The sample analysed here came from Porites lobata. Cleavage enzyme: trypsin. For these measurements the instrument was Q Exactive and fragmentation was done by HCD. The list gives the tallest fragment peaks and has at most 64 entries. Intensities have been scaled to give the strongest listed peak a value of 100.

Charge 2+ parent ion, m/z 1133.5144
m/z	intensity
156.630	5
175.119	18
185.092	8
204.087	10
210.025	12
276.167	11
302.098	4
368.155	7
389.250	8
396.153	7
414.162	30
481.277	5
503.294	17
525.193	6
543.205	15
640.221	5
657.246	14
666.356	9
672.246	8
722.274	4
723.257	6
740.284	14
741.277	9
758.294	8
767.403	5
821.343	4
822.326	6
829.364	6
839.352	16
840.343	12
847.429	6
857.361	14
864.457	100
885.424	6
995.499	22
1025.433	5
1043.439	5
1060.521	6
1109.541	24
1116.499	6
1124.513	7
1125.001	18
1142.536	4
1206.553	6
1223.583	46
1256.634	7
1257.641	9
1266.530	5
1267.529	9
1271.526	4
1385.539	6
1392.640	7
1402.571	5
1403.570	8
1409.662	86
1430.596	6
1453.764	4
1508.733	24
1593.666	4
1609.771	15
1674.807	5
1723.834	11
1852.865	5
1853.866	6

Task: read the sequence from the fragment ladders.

The precursor has m/z 1133.5144 and charge 2+, which gives a neutral mass of 2265.014 Da.

For the y series, read from the C-terminus and start from water plus a proton (19.018):
y1 175.119: +156.101 = R
y2 276.167: +101.048 = T
y3 389.250: +113.083 = L/I
y4 503.294: +114.044 = N
y5 666.356: +163.062 = Y
y6 767.403: +101.047 = T
y7 864.457: +97.054 = P
y8 995.499: +131.042 = M
y9 1109.541: +114.042 = N
y10 1223.583: +114.042 = N
y11 1409.662: +186.079 = W
y12 1508.733: +99.071 = V
y13 1609.771: +101.038 = T
y15 1852.865: +243.094 = a gap consistent with D + Q, or E + N, or G + W
What remains between the final y ion and the whole peptide (MH+)? 413.16 = an unresolved gap

The b ladder begins at 1.007 (a proton) and is read from the N-terminus:
b2 185.092: +184.085 = a gap consistent with P + S
b(n) 414.162: +229.070 = a gap consistent with D + N
b(n) 543.205: +129.043 = E
b(n) 657.246: +114.041 = N
b(n) 758.294: +101.048 = T
b(n) 857.361: +99.067 = V
b(n) 1043.439: +186.078 = W
b(n) 1271.526: +228.087 = a gap consistent with M + P, or N + N
b(n) 1402.571: +131.045 = M

Together the steps give (184.085 Da)(229.070 Da)ENTVWNNMPTYNLTR, with each open stretch written as its mass. Any L could be I.

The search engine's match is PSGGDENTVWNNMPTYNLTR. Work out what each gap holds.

The gap of 184.085 is PS, calculated 184.085.
The gap of 229.070 is GGD, calculated 229.070.
Its calculated mass is 2265.012 Da, and the precursor gives 2265.014.

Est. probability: 99%
Ions assigned:
864.457 → y7+
1409.662 → y11+
1223.583 → y10+
414.162 → b5+
1109.541 → y9+
1508.733 → y12+
995.499 → y8+
175.119 → y1+
1125.001 → precursor-NH3++
503.294 → y4+
839.352 → b9-H2O+
1609.771 → y13+
543.205 → b6+
857.361 → b9+
740.284 → b8-H2O+
657.246 → b7+
840.343 → b9-NH3+
276.167 → y2+
1723.834 → y14+
666.356 → y5+
389.250 → y3+
758.294 → b8+
185.092 → b2+
1403.570 → b13+ 13C
396.153 → b5-H2O+
1392.640 → y11-NH3+
1124.513 → precursor-H2O++
525.193 → b6-H2O+
1206.553 → y10-NH3+
847.429 → y7-NH3+
1385.539 → b13-NH3+
1853.866 → y15+ 13C
829.364 → a9+
1402.571 → b13+
767.403 → y6+
1043.439 → b10+
1025.433 → b10-H2O+
640.221 → b7-NH3+
1852.865 → y15+
1271.526 → b12+
302.098 → internal GDE